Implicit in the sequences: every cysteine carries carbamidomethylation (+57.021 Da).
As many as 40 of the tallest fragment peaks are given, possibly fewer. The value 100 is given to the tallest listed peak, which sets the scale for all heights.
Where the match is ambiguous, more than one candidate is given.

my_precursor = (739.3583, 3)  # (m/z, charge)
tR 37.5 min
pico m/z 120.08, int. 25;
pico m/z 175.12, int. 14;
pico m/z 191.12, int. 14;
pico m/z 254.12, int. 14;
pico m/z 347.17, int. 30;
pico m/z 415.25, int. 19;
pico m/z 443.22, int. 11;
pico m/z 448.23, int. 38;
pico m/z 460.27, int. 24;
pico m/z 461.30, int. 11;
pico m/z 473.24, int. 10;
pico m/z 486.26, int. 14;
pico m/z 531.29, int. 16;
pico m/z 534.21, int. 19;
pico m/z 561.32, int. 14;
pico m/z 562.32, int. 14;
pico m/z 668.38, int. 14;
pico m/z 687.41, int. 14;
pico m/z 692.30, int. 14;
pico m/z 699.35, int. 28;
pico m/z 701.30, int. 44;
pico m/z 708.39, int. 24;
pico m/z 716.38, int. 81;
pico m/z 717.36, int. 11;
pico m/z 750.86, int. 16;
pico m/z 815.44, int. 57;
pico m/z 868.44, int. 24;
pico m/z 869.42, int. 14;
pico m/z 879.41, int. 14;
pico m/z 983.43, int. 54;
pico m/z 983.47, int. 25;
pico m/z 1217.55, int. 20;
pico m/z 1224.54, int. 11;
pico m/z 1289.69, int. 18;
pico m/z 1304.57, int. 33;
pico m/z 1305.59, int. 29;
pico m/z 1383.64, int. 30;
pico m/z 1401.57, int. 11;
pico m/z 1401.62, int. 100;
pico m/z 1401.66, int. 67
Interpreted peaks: 175.12: y1 | 191.12: a2 | 347.17: b3 | 448.23: y3 | 531.29: b5 | 561.32: y4 | 692.30: y11-H2O++ | 699.35: b8-NH3 | 708.39: y5 | 716.38: b8 | 750.86: y12++ | 815.44: b9 | 983.43: y7 | 1217.55: y9 | 1304.57: y10 | 1383.64: y11-H2O | 1401.62: y11
Match: FAQLAGGAVPSSFDCFLCLR (near certain)
PTMs: only the fixed ones
Chemical formula: C99H150N26O28S2
Precursor error: -1.1 ppm
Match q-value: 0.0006

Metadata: Material from Opisthorchis viverrini was analysed. 15k EVs trypsin-shaved for surface peptides; sonicated to release cargo; pellet solubilised in Triton X-100/SDS for membrane proteins; SDS-PAGE in-gel digestion; Zip-Tip desalting; nanoLC C18 3-40% acetonitrile gradient; TripleTOF 6600 positive-mode IDA. Experimental condition: material: extracellular vesicles pelleting at 15,000 g (microvesicles); extract: EV cargo (luminal) proteins. Protease for the digest: trypsin. Data acquired on TripleTOF 6600.